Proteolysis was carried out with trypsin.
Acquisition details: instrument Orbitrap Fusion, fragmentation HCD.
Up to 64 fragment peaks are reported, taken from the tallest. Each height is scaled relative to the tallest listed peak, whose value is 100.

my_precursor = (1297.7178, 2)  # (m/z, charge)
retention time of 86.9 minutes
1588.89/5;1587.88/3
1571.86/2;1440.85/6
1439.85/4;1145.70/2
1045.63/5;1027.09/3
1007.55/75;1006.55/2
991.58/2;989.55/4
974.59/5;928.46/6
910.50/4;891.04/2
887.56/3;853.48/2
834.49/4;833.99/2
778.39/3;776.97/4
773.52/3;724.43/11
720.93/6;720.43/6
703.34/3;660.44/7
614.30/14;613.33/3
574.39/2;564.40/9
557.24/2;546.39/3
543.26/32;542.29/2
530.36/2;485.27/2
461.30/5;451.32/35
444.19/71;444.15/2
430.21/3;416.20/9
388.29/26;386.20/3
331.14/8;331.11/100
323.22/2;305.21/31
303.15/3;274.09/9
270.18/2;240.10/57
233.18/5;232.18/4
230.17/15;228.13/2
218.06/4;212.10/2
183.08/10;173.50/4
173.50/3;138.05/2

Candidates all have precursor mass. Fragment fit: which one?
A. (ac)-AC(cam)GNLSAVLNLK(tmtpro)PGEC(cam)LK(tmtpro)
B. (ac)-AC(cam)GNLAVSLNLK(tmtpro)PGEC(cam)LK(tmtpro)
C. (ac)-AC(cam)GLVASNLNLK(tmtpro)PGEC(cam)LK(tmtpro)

Option C. Matches among the b and y ions: 12 for A, 12 for B and 15 for C.

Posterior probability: 99%
Interpreted peaks: int. C(cam)G = 218.06 | int. NL = 228.13 | int. GLV = 270.18 | b2 = 274.09 | tag ion = 305.21 | b3 = 331.11 | int. C(cam)GL = 331.14 | int. ASNL = 386.20 | a4 = 416.20 | int. C(cam)GLV = 430.21 | int. PGEC(cam) = 444.15 | b4 = 444.19 | y1 = 451.32 | int. K(tmtpro)P = 530.36 | b5 = 543.26 | y2-H2O = 546.39 | int. PGEC(cam)L = 557.24 | y2 = 564.40 | b6 = 614.30 | int. NLK(tmtpro) = 660.44 | y3 = 724.43 | int. LNLK(tmtpro) = 773.52 | y9++ = 833.99 | y9++ isotope = 834.49 | y4 = 853.48 | y5 = 910.50 | b9 = 928.46 | y6-H2O = 989.55 | y6 = 1007.55 | y7 = 1439.85 | y7 isotope = 1440.85 | b12 = 1587.88 | b12 isotope = 1588.89